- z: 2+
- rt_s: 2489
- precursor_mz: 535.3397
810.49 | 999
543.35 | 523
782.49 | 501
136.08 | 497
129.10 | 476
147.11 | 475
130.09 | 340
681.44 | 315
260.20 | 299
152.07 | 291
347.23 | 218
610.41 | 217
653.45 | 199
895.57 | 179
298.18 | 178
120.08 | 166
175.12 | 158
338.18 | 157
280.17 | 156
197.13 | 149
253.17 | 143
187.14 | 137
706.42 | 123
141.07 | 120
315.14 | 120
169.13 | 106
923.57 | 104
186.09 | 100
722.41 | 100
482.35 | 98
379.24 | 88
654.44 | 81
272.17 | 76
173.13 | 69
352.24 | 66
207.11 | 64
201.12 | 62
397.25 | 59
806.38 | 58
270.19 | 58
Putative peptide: LRVLQAELK (prob. 99%)
Modifications: none; Elemental formula: C48H88N14O13; Share of listed intensity explained: 54%; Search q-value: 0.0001; Species: Homo sapiens; Neutral mass: 1068.665 Da; Order taken from the database: L1-R2, V3-L4
What each peak is: {"147.11": "y1", "260.20": "y2", "270.19": "b2", "482.35": "b4", "610.41": "b5", "681.44": "b6", "810.49": "b7", "923.57": "b8", "129.10": "y1-H2O", "130.09": "y1-NH3", "253.17": "b2-NH3", "352.24": "b3-NH3", "653.45": "a6", "782.49": "a7", "895.57": "a8"}

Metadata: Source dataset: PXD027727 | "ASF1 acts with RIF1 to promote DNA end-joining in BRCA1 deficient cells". The sample material stems from Homo sapiens. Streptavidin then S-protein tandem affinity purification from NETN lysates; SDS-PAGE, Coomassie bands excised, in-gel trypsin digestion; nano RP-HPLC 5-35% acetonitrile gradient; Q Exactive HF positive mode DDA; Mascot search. Experimental condition: strain: HEK293T; material: cells; genotype: SFB tag knock-in at endogenous RIF1 N-terminus; treatment: bait: SFB-RIF1; extract: soluble fraction, tandem affinity purification. Proteins were subjected to digestion with trypsin. The measurements used Q Exactive HF as the mass spectrometer and HCD for fragmentation.